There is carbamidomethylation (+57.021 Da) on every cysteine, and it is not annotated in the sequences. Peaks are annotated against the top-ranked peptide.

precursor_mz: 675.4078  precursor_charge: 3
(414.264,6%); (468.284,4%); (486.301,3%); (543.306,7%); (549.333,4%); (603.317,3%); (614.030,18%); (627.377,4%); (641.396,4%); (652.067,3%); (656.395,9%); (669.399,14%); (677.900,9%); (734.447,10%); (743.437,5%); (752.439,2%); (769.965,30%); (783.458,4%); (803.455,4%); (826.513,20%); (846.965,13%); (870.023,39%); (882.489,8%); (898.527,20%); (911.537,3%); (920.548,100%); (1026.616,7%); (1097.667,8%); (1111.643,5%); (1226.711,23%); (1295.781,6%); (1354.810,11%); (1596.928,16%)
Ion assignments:
y4: 414.264
b5-H2O: 468.284
b5: 486.301
y5: 543.306
y10++: 549.333
y17+++: 614.030
y6: 656.395
precursor-H2O+++: 669.399
y12++: 677.900
y13++: 734.447
y14++: 769.965
y15++: 826.513
y16++: 870.023
y8: 898.527
y17-H2O++: 911.537
y17++: 920.548
y9: 1026.616
y10: 1097.667
y11: 1226.711
y12: 1354.810
Top candidate: ALTSLALKEAKELIEGLPK
Reliability: 99%
Chemical formula: C92H162N22O28 | Calculated monoisotopic mass: 2023.1929 Da | Precursor mass error: +4.3 ppm | Bonds covered: 13 of 18

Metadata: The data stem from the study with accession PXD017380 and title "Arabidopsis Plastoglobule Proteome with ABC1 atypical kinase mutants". The sample analysed here came from Arabidopsis thaliana. Conditions of this sample: strain: Col-0; time: 2.5 weeks growth; medium: soil, 16 hour photoperiod. Cleaved with trypsin. Instrument: Q Exactive.